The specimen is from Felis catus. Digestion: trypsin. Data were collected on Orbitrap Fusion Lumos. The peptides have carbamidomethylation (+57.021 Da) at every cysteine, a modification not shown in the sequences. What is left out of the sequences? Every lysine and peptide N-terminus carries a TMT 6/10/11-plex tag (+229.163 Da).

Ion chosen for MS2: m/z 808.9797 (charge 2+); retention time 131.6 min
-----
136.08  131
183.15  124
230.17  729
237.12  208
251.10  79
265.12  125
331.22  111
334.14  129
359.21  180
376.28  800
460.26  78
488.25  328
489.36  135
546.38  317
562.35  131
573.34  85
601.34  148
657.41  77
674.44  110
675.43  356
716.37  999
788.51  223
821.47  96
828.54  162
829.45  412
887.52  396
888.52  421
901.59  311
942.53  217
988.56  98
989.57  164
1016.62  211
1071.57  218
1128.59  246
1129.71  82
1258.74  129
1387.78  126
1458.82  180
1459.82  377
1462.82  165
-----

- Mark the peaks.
  376.28 = y1 | 489.36 = y2 | 546.38 = y3 | 675.43 = y4 | 788.51 = y5 | 901.59 = y6 | 1016.62 = y7 | 1129.71 = y8 | 1258.74 = y9 | 359.21 = b1 | 488.25 = b2 | 601.34 = b3 | 716.37 = b4 | 829.45 = b5 | 942.53 = b6 | 1071.57 = b7 | 1128.59 = b8 | 657.41 = y4-H2O | 331.22 = a1 | 460.26 = a2 | 573.34 = a3 | 230.17 = tag ion

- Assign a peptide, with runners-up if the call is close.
  - EEIDIIEGIK, 99%